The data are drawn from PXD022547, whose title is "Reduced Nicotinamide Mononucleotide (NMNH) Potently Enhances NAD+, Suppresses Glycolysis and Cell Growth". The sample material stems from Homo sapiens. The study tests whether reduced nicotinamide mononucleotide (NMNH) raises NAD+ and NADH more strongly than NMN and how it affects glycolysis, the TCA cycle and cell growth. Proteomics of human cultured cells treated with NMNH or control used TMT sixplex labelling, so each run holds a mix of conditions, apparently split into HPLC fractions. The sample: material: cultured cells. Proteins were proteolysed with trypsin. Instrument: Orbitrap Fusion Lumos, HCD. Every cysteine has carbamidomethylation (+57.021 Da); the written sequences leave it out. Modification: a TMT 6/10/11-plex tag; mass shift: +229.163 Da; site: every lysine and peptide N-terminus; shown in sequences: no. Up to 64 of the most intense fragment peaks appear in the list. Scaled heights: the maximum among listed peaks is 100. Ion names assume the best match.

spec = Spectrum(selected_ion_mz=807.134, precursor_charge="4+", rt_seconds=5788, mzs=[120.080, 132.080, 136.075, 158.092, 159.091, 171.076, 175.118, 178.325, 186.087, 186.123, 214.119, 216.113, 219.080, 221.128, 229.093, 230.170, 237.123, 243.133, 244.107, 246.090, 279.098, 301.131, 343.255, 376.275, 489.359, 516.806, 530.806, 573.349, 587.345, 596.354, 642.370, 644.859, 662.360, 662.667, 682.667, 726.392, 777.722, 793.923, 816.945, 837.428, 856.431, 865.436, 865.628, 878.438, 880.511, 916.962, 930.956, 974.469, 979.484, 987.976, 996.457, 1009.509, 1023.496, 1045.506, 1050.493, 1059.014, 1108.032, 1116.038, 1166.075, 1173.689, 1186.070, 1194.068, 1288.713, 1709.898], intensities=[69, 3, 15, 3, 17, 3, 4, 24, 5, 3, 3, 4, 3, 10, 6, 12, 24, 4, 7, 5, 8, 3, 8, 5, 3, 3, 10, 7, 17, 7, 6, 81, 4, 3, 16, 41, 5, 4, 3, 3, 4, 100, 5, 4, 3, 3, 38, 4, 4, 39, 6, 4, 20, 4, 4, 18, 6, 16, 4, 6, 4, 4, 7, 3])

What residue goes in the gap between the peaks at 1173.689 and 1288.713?
Observed 115.024, residue mass 115.027, matched to asparagine (N) with deamidation.

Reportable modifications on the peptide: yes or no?
Yes. Modification(s): deamidation on N9.

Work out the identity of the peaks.
immonium F (120.08), immonium Y (136.08), NA-CO internal (158.09), immonium W (159.09), NA internal (186.09), NV-CO internal (186.12), NV internal (214.12), GW-CO internal (216.11), NN internal (229.09), intact tag (230.17), y2 (237.12), GW internal (244.11), MN internal (246.09), N[+0.9840]Y internal (279.10), WN internal (301.13), b1 (343.26), b7++ (530.81), b8++ (587.35), b4 (642.37), b9++ (644.86), b10++ (726.39), b12-H2O++ (856.43), b12++ (865.44), b6-NH3 (880.51), b13++ (930.96), b14++ (987.98), b15++ (1023.50), b16-NH3++ (1050.49), b16++ (1059.01), b17++ (1116.04), b8 (1173.69), b9 (1288.71)

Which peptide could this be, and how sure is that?
ISPDRVYIN[+0.9840]YYDMNAANVGWNNSTFA, 0.99

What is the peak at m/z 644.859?
For m/z 644.859, the assignment is b9++: the first 9 residues (ISPDRVYIN), charge 2+.

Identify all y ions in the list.
y2.

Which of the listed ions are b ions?
b1, b4, b7, b8, b9, b10, b12, b13, b14, b15, b16 and b17.